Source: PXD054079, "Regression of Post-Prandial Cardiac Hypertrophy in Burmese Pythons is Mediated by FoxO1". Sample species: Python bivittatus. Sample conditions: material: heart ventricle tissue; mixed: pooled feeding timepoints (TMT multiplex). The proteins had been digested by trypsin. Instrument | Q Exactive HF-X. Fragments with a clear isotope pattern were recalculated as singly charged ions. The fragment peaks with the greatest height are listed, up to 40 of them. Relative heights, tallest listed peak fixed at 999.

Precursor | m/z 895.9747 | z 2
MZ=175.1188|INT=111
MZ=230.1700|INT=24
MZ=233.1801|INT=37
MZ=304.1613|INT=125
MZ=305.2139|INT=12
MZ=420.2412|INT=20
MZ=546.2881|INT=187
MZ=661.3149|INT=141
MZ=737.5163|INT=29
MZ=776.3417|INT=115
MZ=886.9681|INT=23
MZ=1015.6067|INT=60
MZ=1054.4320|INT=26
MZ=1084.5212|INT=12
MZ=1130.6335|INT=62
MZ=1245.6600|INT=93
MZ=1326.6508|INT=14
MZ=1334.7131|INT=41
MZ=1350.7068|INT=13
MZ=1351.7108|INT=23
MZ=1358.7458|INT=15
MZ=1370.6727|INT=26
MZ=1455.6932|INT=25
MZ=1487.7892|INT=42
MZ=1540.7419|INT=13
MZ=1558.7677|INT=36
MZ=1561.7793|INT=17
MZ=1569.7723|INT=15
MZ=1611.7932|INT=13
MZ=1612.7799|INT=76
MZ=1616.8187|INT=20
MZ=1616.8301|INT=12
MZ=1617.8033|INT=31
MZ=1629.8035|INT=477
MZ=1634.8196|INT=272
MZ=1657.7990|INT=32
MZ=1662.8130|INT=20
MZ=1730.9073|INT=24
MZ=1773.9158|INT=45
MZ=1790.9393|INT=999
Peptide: [TMTpro]-K[TMTpro]YDDDLEER (99%)
Mods: a TMTpro tag on the N-terminus and a TMTpro tag on K1; Elemental formula: C65[13C]14H125N15[15N]4O27; Monoisotopic mass: 1789.9343 Da; Error: +0.3 ppm; Explained intensity: 61%; Bonds covered: 7 of 8; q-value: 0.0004; Protein's organism: Python bivittatus; Stretches of unproven order: Y2-D3
Ions assigned:
MZ=175.1188|INT=111 [y1]
MZ=230.1700|INT=24 [n/a]
MZ=233.1801|INT=37 [n/a]
MZ=304.1613|INT=125 [y2]
MZ=305.2139|INT=12 [cleaved tag]
MZ=420.2412|INT=20 [n/a]
MZ=546.2881|INT=187 [y4]
MZ=661.3149|INT=141 [y5]
MZ=737.5163|INT=29 [b1]
MZ=776.3417|INT=115 [y6]
MZ=886.9681|INT=23 [prec-H2O++]
MZ=1015.6067|INT=60 [b3]
MZ=1054.4320|INT=26 [y8]
MZ=1084.5212|INT=12 [n/a]
MZ=1130.6335|INT=62 [b4]
MZ=1245.6600|INT=93 [b5]
MZ=1326.6508|INT=14 [n/a]
MZ=1334.7131|INT=41 [n/a]
MZ=1350.7068|INT=13 [n/a]
MZ=1351.7108|INT=23 [n/a]
MZ=1358.7458|INT=15 [b6]
MZ=1370.6727|INT=26 [n/a]
MZ=1455.6932|INT=25 [n/a]
MZ=1487.7892|INT=42 [b7]
MZ=1540.7419|INT=13 [n/a]
MZ=1558.7677|INT=36 [n/a]
MZ=1561.7793|INT=17 [n/a]
MZ=1569.7723|INT=15 [n/a]
MZ=1611.7932|INT=13 [n/a]
MZ=1612.7799|INT=76 [n/a]
MZ=1616.8187|INT=20 [n/a]
MZ=1616.8301|INT=12 [b8]
MZ=1617.8033|INT=31 [n/a]
MZ=1629.8035|INT=477 [n/a]
MZ=1634.8196|INT=272 [n/a]
MZ=1657.7990|INT=32 [n/a]
MZ=1662.8130|INT=20 [n/a]
MZ=1730.9073|INT=24 [n/a]
MZ=1773.9158|INT=45 [n/a]
MZ=1790.9393|INT=999 [prec]